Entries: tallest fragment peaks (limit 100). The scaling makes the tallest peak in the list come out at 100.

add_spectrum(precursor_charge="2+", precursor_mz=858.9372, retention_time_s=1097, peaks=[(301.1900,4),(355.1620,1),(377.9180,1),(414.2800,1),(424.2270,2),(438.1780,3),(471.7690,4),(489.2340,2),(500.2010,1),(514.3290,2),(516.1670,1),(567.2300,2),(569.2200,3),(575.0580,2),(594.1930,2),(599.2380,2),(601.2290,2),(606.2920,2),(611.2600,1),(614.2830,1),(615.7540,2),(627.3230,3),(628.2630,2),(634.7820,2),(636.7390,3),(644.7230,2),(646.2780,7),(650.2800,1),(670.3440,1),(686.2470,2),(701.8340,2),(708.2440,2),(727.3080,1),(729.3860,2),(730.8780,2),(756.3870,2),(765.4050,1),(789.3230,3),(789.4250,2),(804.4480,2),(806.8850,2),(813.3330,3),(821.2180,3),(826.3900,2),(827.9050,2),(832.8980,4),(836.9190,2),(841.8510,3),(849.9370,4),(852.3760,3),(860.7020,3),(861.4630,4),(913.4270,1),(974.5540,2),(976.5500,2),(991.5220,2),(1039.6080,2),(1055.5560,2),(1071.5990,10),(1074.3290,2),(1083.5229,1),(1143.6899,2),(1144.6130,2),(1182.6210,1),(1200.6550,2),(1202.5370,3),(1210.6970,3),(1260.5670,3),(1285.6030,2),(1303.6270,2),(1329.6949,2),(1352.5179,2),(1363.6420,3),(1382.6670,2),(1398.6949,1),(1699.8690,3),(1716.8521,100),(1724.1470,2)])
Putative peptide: TSAQEEPIGSTTTLPGK (confidence 99%)
PTMs: none | Theoretical neutral mass: 1715.8578 Da | Precursor mass error: +1.2 ppm | Matched intensity: 20% | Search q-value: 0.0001 | Precursor neutral mass: 1715.860 Da
Fragment matches: 301.19 [y3], 500.20 [b5-NH3], 628.26 [b6-H2O], 646.28 [b6], 729.39 [y14(2+)], 756.39 [y15-NH3(2+)], 804.45 [y8], 849.94 [prec-H2O(2+)], 861.46 [y9], 913.43 [b9], 974.55 [y10], 1071.60 [y11], 1182.62 [y12-H2O], 1200.66 [y12], 1202.54 [b12], 1285.60 [b13-H2O], 1303.63 [b13], 1329.69 [y13], 1398.69 [b14-H2O]

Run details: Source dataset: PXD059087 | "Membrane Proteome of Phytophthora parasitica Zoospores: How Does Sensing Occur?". Origin (species): Phytophthora nicotianae. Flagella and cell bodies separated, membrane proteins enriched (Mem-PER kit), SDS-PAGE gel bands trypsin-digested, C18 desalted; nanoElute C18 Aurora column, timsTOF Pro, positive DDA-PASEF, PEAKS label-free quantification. Sample details: material: zoospore flagella membrane fraction; time: zoospore stage; medium: V8 liquid medium, then 2% water agar for 7 days, zoospores released in water; extract: membrane-enriched (Mem-PER), SDS-PAGE gel band in-gel tryptic digest. The digesting enzyme was trypsin. The peptides were measured on timsTOF Pro.